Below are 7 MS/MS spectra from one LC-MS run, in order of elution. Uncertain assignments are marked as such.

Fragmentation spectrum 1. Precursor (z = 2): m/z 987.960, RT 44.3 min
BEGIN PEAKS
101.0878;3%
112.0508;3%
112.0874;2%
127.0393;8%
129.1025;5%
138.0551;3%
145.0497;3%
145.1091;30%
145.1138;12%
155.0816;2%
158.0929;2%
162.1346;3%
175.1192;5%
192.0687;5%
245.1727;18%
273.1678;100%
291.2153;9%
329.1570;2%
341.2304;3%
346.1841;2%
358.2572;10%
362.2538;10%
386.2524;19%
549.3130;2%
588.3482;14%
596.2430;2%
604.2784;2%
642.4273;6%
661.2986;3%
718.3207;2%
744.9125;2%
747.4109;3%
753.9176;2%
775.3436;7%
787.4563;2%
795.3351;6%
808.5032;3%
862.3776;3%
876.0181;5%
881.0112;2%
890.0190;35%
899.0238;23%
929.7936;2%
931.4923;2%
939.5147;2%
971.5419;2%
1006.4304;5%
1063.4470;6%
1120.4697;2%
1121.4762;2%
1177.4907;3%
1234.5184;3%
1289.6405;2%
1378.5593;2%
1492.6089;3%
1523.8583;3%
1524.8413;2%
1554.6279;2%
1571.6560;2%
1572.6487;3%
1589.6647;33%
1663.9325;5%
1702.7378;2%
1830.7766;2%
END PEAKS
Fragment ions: 112.09 = R-NH3 immonium | 145.11 = intact tag | 155.08 = internal-PG | 158.09 = y1-NH3 | 175.12 = y1 | 245.17 = a1 | 273.17 = b1 | 329.16 = y4-NH3 | 346.18 = y4 | 358.26 = a2 | 386.25 = b2 | 604.28 = y8 | 661.30 = y9 | 718.32 = y10 | 775.34 = y11 | 795.34 = y23^2 | 862.38 = y12 | 1006.43 = y14 | 1063.45 = y15 | 1120.47 = y16 | 1121.48 = y16 13C | 1177.49 = y17 | 1234.52 = y18 | 1378.56 = y20 | 1492.61 = y22 | 1571.66 = y23-H2O | 1572.65 = y23-NH3 | 1589.66 = y23 | 1702.74 = y24
Peptide call: (itraq4)-QIPGGGSGGGGSGSGGGGGGSGGGR
How sure: secure, 99%
Modified residues: an iTRAQ 4-plex tag on the N-terminus; Molecular formula: C72[13C]3H123N30[15N]O32; Protein's organism: Mus musculus; Residues whose order the peaks leave open: G6-S7, S12-G13, G18-S21

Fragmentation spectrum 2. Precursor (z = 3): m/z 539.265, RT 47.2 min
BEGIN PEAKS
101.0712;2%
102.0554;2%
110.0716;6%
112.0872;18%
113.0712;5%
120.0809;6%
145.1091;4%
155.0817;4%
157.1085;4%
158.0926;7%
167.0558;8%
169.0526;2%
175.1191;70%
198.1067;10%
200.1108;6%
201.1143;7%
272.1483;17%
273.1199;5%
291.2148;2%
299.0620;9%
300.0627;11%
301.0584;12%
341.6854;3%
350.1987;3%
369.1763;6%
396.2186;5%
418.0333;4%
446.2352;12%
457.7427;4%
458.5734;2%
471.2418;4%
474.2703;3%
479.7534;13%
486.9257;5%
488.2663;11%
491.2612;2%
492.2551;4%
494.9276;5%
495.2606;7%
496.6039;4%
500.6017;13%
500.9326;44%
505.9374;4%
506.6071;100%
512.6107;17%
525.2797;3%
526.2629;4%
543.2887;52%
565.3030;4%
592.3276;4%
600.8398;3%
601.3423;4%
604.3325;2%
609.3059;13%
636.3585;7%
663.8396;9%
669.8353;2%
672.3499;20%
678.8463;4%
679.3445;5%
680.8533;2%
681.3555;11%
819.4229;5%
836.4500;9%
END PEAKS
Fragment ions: 101.07 = Q immonium | 112.09 = R-NH3 immonium | 120.08 = F immonium | 145.11 = intact tag | 155.08 = internal-PG | 157.11 = y1-H2O | 158.09 = y1-NH3 | 175.12 = y1 | 272.15 = y5^2 | 273.12 = y2-NH3 | 341.69 = y6-NH3^2 | 350.20 = y6^2 | 369.18 = internal-PGVD | 446.24 = y4 | 457.74 = y8^2 | 488.27 = b7-H3PO4^2 | 492.26 = y9-H3PO4^2 | 506.61 = precursor-H3PO4^3 | 525.28 = y5-H2O | 526.26 = y5-NH3 | 543.29 = y5 | 565.30 = b9-H3PO4^2 | 604.33 = b4-H3PO4 | 609.31 = y11-H3PO4^2 | 672.35 = b11-H3PO4^2 | 819.42 = b6-H3PO4
Peptide call: (itraq4)-RSFS(ph)SQRPGVDR
How sure: favoured, 75%
Lower-ranked matches: (itraq4)-RSFSS(ph)QRPGVDR, outside chance, 10%; (itraq4)-RS(ph)FSSQRPGVDR, outside chance, 10%
Protein's organism: Mus musculus

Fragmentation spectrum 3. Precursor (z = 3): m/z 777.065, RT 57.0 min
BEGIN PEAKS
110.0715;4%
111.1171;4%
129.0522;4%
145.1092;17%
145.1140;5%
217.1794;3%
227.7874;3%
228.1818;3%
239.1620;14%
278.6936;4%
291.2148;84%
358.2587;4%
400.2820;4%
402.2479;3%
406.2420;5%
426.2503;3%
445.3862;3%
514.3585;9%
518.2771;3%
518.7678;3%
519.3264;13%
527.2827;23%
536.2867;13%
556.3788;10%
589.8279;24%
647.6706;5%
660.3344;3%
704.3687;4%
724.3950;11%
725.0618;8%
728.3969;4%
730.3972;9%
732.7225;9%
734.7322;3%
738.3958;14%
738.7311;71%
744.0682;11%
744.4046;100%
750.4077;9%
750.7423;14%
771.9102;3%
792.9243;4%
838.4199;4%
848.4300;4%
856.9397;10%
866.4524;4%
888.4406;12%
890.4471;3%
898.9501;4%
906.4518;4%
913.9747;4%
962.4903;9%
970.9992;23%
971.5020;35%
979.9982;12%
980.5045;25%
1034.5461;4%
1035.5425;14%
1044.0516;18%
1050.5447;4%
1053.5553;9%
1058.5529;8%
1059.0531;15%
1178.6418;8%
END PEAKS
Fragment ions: 145.11 = intact tag | 278.69 = b3^2 | 291.21 = y1 | 400.28 = b2 | 402.25 = internal-K(itraq4)E | 406.24 = y2 | 426.25 = b6-H3PO4^2 | 519.33 = y3 | 527.28 = b8-H3PO4^2 | 556.38 = b3 | 589.83 = y7^2 | 660.33 = internal-K(itraq4)EEE | 744.40 = precursor-H3PO4^3 | 838.42 = y12-H3PO4^2 | 856.94 = b12-H3PO4^2 | 888.44 = y6-H2O | 906.45 = y6 | 971.00 = b14-H3PO4^2 | 971.50 = b14-H3PO4^2 13C | 1053.56 = b8-H3PO4 | 1178.64 = y7
Peptide call: (itraq4)-VRRPS(ph)ESDK(itraq4)EEELDK(itraq4)
How sure: probable, 90%
Lower-ranked matches: (itraq4)-VRRPSES(ph)DK(itraq4)EEELDK(itraq4), outside chance, 5%
Modified residues: an iTRAQ 4-plex tag on the N-terminus, phosphorylation on S5, an iTRAQ 4-plex tag on K9 and an iTRAQ 4-plex tag on K15; Molecular formula: C86[13C]9H162N26[15N]3O36P; Protein's organism: Mus musculus; Residues whose order the peaks leave open: V1-R2, P4-D8

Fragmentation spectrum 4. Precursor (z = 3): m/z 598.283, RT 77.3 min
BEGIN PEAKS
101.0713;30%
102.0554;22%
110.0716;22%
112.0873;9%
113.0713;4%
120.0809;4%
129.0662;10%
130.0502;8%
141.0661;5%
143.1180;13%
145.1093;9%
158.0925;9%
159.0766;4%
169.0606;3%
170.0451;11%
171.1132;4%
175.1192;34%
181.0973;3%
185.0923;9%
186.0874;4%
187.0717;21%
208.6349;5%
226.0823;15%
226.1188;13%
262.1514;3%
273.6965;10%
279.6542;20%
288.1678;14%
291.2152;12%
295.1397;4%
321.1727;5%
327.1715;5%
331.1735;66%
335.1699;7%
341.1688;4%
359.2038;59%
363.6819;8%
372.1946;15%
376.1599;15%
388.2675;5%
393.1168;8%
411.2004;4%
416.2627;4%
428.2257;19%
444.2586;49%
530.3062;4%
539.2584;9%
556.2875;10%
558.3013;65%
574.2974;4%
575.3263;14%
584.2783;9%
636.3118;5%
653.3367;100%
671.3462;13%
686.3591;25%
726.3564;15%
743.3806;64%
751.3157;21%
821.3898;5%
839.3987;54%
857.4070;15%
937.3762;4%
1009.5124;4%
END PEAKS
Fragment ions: 101.07 = Q immonium | 102.06 = E immonium | 112.09 = R-NH3 immonium | 143.12 = internal-GI-CO | 145.11 = intact tag | 158.09 = y1-NH3 | 159.08 = internal-GE-CO | 169.06 = internal-GE-H2O | 171.11 = internal-GI | 175.12 = y1 | 185.09 = internal-PS | 186.09 = internal-QG | 187.07 = internal-GE | 226.12 = internal-PQ | 262.15 = y2 | 327.17 = y6-H3PO4^2 | 331.17 = b2 | 359.20 = y3 | 376.16 = y6^2 | 393.12 = internal-PQS(ph) | 416.26 = a3 | 428.23 = y4-H3PO4 | 444.26 = b3 | 530.31 = a4 | 556.29 = y5-H3PO4 | 558.30 = b4 | 653.34 = y6-H3PO4 | 686.36 = b5 | 726.36 = b6-NH3 | 743.38 = b6 | 751.32 = y6 | 839.40 = y8-H3PO4 | 937.38 = y8 | 1009.51 = y10-H3PO4
Peptide call: (itraq4)-ADLNQGIGEPQS(ph)PSR
How sure: secure, 99%
Modified residues: an iTRAQ 4-plex tag on the N-terminus and phosphorylation on S12; Molecular formula: C68[13C]3H118N22[15N]O29P; Protein's organism: Mus musculus; Residues whose order the peaks leave open: A1-D2, G8-E9, P10-S12

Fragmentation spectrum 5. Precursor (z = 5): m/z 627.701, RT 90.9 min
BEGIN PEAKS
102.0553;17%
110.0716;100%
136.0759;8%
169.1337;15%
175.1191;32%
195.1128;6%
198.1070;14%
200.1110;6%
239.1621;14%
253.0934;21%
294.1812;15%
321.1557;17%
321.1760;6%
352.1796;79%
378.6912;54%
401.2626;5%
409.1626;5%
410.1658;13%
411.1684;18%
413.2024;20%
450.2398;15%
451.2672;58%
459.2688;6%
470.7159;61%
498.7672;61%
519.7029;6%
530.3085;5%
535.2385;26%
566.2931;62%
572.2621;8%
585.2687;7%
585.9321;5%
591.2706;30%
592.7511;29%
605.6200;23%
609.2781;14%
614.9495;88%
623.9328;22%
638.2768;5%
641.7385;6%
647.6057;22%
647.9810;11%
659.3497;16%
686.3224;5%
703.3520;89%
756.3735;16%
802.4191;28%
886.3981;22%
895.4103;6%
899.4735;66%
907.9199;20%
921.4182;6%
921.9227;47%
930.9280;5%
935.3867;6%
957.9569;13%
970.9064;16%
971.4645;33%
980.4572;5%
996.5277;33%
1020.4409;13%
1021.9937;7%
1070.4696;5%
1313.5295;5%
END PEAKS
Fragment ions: 102.06 = E immonium | 110.07 = H immonium | 136.08 = Y immonium | 175.12 = y1 | 195.11 = internal-PP | 253.09 = internal-HD | 294.18 = internal-VPP | 321.16 = y2-NH3 | 321.18 = b4^2 | 352.18 = y5^2 | 378.69 = b5^2 | 401.26 = internal-K(itraq4)GA | 413.20 = b6-H3PO4^2 | 450.24 = y7^2 | 451.27 = y3 | 459.27 = internal-EK(itraq4)G | 470.72 = b7-H3PO4^2 | 498.77 = y8^2 | 519.70 = b7^2 | 530.31 = internal-EK(itraq4)GA | 535.24 = b8-H3PO4^2 | 566.29 = y4 | 592.75 = b9-H3PO4^2 | 623.93 = b13^3 | 641.74 = b9^2 | 647.61 = b14^3 | 659.35 = internal-PPVHDI | 686.32 = y5-NH3 | 703.35 = y5 | 756.37 = b5 | 802.42 = y6 | 886.40 = b13-H3PO4^2 | 895.41 = b21^3 | 899.47 = y7 | 921.92 = b14-H3PO4^2 | 935.39 = b13^2 | 970.91 = b14^2 | 971.46 = b15-H3PO4^2 | 996.53 = y8 | 1020.44 = b15^2 | 1313.53 = b10-H3PO4
Peptide call: (itraq4)-RPNEDS(ph)DEDEEK(itraq4)GAVVPPVHDIYR
How sure: secure, 99%
Modified residues: an iTRAQ 4-plex tag on the N-terminus, phosphorylation on S6 and an iTRAQ 4-plex tag on K12; Molecular formula: C125[13C]6H205N36[15N]2O49P; Residues whose order the peaks leave open: R1-E4, S6-D7, E8-D9, E10-G13, I22-Y23

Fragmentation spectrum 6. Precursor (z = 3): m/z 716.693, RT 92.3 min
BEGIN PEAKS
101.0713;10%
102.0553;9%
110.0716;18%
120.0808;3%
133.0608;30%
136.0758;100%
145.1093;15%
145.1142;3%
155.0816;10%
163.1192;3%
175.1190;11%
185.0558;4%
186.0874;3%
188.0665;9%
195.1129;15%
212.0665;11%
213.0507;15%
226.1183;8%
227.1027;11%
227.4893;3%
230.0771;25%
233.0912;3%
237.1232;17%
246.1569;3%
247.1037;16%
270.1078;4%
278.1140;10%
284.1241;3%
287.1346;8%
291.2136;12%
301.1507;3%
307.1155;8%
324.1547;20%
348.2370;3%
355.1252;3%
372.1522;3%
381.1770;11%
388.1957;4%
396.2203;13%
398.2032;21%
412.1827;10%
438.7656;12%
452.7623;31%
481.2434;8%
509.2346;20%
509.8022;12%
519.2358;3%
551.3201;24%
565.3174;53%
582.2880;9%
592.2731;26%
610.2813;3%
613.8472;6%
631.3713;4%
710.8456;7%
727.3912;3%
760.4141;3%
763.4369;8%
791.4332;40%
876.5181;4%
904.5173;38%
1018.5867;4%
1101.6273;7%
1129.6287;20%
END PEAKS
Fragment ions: 101.07 = Q immonium | 102.06 = E immonium | 133.06 = y1 | 136.08 = Y immonium | 145.11 = intact tag | 186.09 = internal-GQ | 195.11 = internal-PP | 226.12 = internal-PQ | 227.10 = internal-PE | 230.08 = y2-NH3 | 246.16 = a1 | 247.10 = y2 | 278.11 = internal-YN | 284.12 = internal-PEG | 287.13 = internal-GQT | 324.15 = internal-PPE | 381.18 = internal-PPEG | 388.20 = b2 | 396.22 = b4^2 | 412.18 = internal-PEGQ | 452.76 = b5^2 | 509.23 = internal-PPEGQ | 519.24 = b3 | 565.32 = b7^2 | 610.28 = internal-PPEGQT | 613.85 = b8^2 | 631.37 = internal-NMK(itraq4)L | 763.44 = a4 | 791.43 = b4 | 876.52 = a5 | 904.52 = b5 | 1101.63 = a7 | 1129.63 = b7
Peptide call: (itraq4)-ENMK(itraq4)LPQPPEGQTYNN
How sure: secure, 99%
Modified residues: an iTRAQ 4-plex tag on the N-terminus and an iTRAQ 4-plex tag on K4; Molecular formula: C87[13C]6H146N24[15N]2O30S; Protein's organism: Mus musculus; Residues whose order the peaks leave open: E1-N2, P6-Q7, P9-Y14

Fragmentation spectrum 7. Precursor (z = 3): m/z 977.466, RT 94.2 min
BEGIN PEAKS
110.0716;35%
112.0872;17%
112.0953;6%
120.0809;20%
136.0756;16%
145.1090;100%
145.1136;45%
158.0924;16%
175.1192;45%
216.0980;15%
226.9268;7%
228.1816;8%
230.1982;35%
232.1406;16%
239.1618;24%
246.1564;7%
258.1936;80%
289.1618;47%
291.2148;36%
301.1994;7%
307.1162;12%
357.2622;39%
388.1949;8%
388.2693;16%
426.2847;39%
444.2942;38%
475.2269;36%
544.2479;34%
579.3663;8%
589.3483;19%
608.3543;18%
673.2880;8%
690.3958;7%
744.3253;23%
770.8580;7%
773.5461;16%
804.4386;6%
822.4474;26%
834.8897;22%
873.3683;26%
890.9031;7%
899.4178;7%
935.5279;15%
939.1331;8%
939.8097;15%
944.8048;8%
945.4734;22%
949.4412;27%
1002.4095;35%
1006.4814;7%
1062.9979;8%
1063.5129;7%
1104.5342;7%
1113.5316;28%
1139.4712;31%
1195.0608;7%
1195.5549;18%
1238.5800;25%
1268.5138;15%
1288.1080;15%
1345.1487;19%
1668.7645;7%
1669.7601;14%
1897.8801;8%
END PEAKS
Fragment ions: 110.07 = H immonium | 112.09 = R-NH3 immonium | 136.08 = Y immonium | 145.11 = intact tag | 158.09 = y1-NH3 | 175.12 = y1 | 216.10 = internal-TN | 230.20 = a1 | 232.14 = y2 | 258.19 = b1 | 289.16 = y3 | 357.26 = b2 | 426.28 = b3-H2O | 444.29 = b3 | 475.23 = y5 | 544.25 = y6-H3PO4 | 589.35 = b4-H2O | 673.29 = y7-H3PO4 | 690.40 = b5-H2O | 744.33 = y8-H3PO4 | 770.86 = y13-H3PO4^2 | 804.44 = b6-H2O | 822.45 = b6 | 834.89 = y15-H3PO4^2 | 873.37 = y9-H3PO4 | 935.53 = b7 | 944.80 = precursor-H3PO4^3 | 949.44 = y17-H3PO4^2 | 1002.41 = y10-H3PO4 | 1063.00 = y19-H3PO4^2 | 1113.53 = y20-H3PO4^2 | 1139.47 = y11-H3PO4 | 1195.06 = y21-H3PO4^2 | 1195.55 = y21-H3PO4^2 13C | 1238.58 = y22-H3PO4^2 | 1268.51 = y12-H3PO4 | 1288.11 = y23-H3PO4^2 | 1668.76 = y15-H3PO4 | 1897.88 = y17-H3PO4
Peptide call: (itraq4)-LVSYTNLTQGAK(itraq4)EHEEAES(ph)GEGGR
How sure: secure, 99%
Modified residues: an iTRAQ 4-plex tag on the N-terminus, an iTRAQ 4-plex tag on K12 and phosphorylation on S19; Molecular formula: C114[13C]6H193N34[15N]2O47P; Protein's organism: Mus musculus; Residues whose order the peaks leave open: Y4-N6, T8-S19, G20-E21

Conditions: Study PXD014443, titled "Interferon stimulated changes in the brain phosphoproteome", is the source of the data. The sample was sourced from Mus musculus. The sample: material: primary astrocytes; extract: singly phosphorylated peptides; fraction: 2. Protease: trypsin. The mass spectrometer used for acquisition was Q Exactive.